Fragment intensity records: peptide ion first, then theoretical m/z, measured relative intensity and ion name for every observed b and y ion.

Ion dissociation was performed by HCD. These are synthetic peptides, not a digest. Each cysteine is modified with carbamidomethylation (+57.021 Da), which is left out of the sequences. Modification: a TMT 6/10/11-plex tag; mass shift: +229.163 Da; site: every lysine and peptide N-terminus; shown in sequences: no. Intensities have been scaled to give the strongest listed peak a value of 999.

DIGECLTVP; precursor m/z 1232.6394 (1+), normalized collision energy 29
m/z 1117.576 y 999 assignment b8 | m/z 1018.508 y 589 assignment b7 | m/z 917.460 y 230 assignment b6
m/z 804.376 y 210 assignment b5 | m/z 644.345 y 160 assignment b4 | m/z 345.197 y 100 assignment b1
m/z 458.281 y 90 assignment b2 | m/z 515.303 y 30 assignment b3

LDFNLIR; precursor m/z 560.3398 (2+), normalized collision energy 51
m/z 458.281 y 999 assignment b2 | m/z 175.119 y 569 assignment y1 | m/z 719.393 y 340 assignment b4
m/z 605.350 y 300 assignment b3 | m/z 343.254 y 170 assignment b1 | m/z 662.398 y 160 assignment y5
m/z 288.203 y 70 assignment y2 | m/z 401.287 y 40 assignment y3 | m/z 515.330 y 30 assignment y4
m/z 777.425 y 20 assignment y6 | m/z 832.477 y 10 assignment b5

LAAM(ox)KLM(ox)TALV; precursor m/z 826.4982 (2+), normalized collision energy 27
m/z 767.959 y 999 assignment b10^2 | m/z 711.417 y 559 assignment b9^2 | m/z 675.898 y 170 assignment b8^2
m/z 343.254 y 120 assignment b1 | m/z 625.374 y 110 assignment b7^2 | m/z 414.291 y 70 assignment b2
m/z 551.857 y 60 assignment b6^2 | m/z 485.328 y 50 assignment b3 | m/z 1309.742 y 50 assignment y10
m/z 495.315 y 20 assignment b5^2 | m/z 632.364 y 20 assignment b4 | m/z 663.375 y 20 assignment y6
m/z 1020.632 y 20 assignment y7 | m/z 1102.706 y 20 assignment b6 | m/z 231.170 y 10 assignment y2

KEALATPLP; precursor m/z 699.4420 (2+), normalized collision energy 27
m/z 641.910 y 999 assignment b8^2 | m/z 536.842 y 310 assignment b6^2 | m/z 116.071 y 210 assignment y1
m/z 1072.677 y 150 assignment b6 | m/z 326.207 y 120 assignment y3 | m/z 585.368 y 80 assignment b7^2
m/z 486.318 y 50 assignment b5^2 | m/z 971.629 y 40 assignment b5 | m/z 427.255 y 30 assignment y4
m/z 450.800 y 30 assignment b4^2 | m/z 229.155 y 20 assignment y2 | m/z 900.592 y 20 assignment b4
m/z 1282.813 y 20 assignment b8

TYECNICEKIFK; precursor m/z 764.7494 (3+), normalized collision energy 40
m/z 376.276 y 999 assignment y1 | m/z 523.344 y 959 assignment y2 | m/z 897.397 y 909 assignment b5
m/z 331.218 y 789 assignment b1 | m/z 623.324 y 629 assignment b3 | m/z 636.428 y 500 assignment y3
m/z 494.281 y 430 assignment b2 | m/z 828.910 y 370 assignment b9^2 | m/z 783.354 y 340 assignment b4
m/z 1010.481 y 300 assignment b6 | m/z 1299.555 y 300 assignment b8 | m/z 497.347 y 260 assignment y4^2
m/z 641.883 y 220 assignment y6^2 | m/z 1282.759 y 220 assignment y6 | m/z 1170.512 y 210 assignment b7
m/z 981.515 y 150 assignment y11^2 | m/z 561.868 y 130 assignment y5^2 | m/z 899.983 y 130 assignment y10^2
m/z 993.686 y 130 assignment y4 | m/z 885.452 y 120 assignment b10^2 | m/z 698.425 y 110 assignment y7^2
m/z 958.986 y 80 assignment b11^2 | m/z 1122.729 y 80 assignment y5 | m/z 835.462 y 70 assignment y9^2

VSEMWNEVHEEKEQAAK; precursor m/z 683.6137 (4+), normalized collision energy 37
m/z 676.354 y 999 assignment b4 | m/z 545.313 y 849 assignment b3 | m/z 764.430 y 370 assignment y9^2
m/z 695.901 y 340 assignment y8^2 | m/z 862.433 y 340 assignment b5 | m/z 1105.519 y 340 assignment b7
m/z 376.276 y 310 assignment y1 | m/z 976.476 y 270 assignment b6 | m/z 518.350 y 240 assignment y3
m/z 631.379 y 230 assignment y7^2 | m/z 329.239 y 210 assignment b1 | m/z 447.313 y 200 assignment y2
m/z 566.858 y 150 assignment y6^2 | m/z 416.271 y 140 assignment b2 | m/z 646.409 y 140 assignment y4
m/z 775.451 y 110 assignment y5 | m/z 1204.587 y 110 assignment b8 | m/z 509.956 y 80 assignment y9^3
m/z 813.964 y 50 assignment y10^2 | m/z 935.507 y 40 assignment y12^2 | m/z 1132.709 y 20 assignment y6
m/z 1261.752 y 20 assignment y7

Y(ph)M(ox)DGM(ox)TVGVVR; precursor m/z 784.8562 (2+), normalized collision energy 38
m/z 175.119 y 999 assignment y1 | m/z 529.346 y 549 assignment y5 | m/z 430.277 y 280 assignment y4
m/z 473.200 y 270 assignment b1 | m/z 735.262 y 200 assignment b3 | m/z 274.187 y 190 assignment y2
m/z 630.393 y 190 assignment y6 | m/z 834.450 y 140 assignment y8 | m/z 373.256 y 70 assignment y3
m/z 792.284 y 60 assignment b4 | m/z 620.235 y 30 assignment b2 | m/z 949.477 y 30 assignment y9
m/z 1096.513 y 20 assignment y10

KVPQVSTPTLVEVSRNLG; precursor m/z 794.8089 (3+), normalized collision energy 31
m/z 599.882 y 999 assignment b7^2 | m/z 1184.663 y 749 assignment y11 | m/z 549.358 y 609 assignment b6^2
m/z 505.842 y 569 assignment b5^2 | m/z 456.308 y 529 assignment b4^2 | m/z 774.410 y 340 assignment y7
m/z 873.479 y 300 assignment y8 | m/z 343.752 y 270 assignment b2^2 | m/z 698.932 y 260 assignment b9^2
m/z 686.497 y 220 assignment b2 | m/z 755.474 y 210 assignment b10^2 | m/z 1372.743 y 210 assignment y13
m/z 645.368 y 200 assignment y6 | m/z 805.008 y 180 assignment b11^2 | m/z 869.529 y 160 assignment b12^2
m/z 592.835 y 150 assignment y11^2 | m/z 986.563 y 120 assignment y9 | m/z 546.299 y 110 assignment y5
m/z 1198.756 y 110 assignment b7 | m/z 1285.711 y 110 assignment y12 | m/z 587.428 y 100 assignment b1
m/z 1087.611 y 100 assignment y10 | m/z 294.218 y 70 assignment b1^2 | m/z 1471.812 y 70 assignment y14
m/z 1696.923 y 70 assignment y16 | m/z 911.608 y 60 assignment b4 | m/z 1010.676 y 60 assignment b5
m/z 1097.708 y 50 assignment b6 | m/z 848.965 y 40 assignment y16^2